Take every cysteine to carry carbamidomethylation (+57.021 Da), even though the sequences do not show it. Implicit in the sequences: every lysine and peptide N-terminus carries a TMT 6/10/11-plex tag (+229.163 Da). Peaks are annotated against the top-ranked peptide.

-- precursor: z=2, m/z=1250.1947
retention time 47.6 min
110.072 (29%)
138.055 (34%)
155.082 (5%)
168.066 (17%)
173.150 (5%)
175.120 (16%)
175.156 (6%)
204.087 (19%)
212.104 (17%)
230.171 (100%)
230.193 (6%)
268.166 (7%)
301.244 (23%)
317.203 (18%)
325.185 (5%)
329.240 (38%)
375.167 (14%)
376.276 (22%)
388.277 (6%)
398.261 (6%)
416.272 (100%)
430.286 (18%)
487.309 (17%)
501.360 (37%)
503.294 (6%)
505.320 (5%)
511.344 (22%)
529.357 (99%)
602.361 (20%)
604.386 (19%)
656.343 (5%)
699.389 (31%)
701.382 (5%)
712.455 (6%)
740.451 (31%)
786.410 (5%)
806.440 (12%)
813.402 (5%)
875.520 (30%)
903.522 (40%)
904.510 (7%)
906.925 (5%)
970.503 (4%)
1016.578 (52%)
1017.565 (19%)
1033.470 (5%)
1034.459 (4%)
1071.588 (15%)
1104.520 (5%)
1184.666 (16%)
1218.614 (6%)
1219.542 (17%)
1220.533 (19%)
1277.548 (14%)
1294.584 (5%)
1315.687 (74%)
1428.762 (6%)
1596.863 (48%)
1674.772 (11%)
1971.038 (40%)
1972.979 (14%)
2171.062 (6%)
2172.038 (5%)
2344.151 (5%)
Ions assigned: y1 at 175.120, y4 at 503.294, y5 at 602.361, y9 at 1016.578, y11 at 1218.614, y12 at 1315.687, y13 at 1428.762, y15 at 1596.863, y18 at 1971.038, b1 at 329.240, b2 at 416.272, b3 at 529.357, b5 at 740.451, b6 at 903.522, b8 at 1071.588, b2-18 at 398.261, b3-18 at 511.344, a1 at 301.244, a2 at 388.277, a3 at 501.360, a5 at 712.455, a6 at 875.520, int(PN) at 212.104, int(LPN) at 325.185, int(PNY) at 375.167, int(PNYPAI) at 656.343, intact tag at 230.171
Top candidate: VSLPNYPAIPSDATLEVQSLR
Estimated confidence: high, 99%
Chemical formula: C109[13C]4H184N27[15N]O35
Calculated monoisotopic mass: 2498.3583 Da
Share of listed intensity explained: 66%
Organism: Homo sapiens
Order not fixed by the main ion series: P4-N5, P7-A8, S11-D12, A13-E16, Q18-L20

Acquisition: Species: Homo sapiens. Recorded for this sample: run type: fraction series; material: synovial tissue; mixed groups: rheumatoid arthritis pools and osteoarthritis pools; extract: high pH reversed-phase peptide fraction. Protease used: trypsin. The peptide ions were fragmented by HCD; the mass spectrometer was Q Exactive.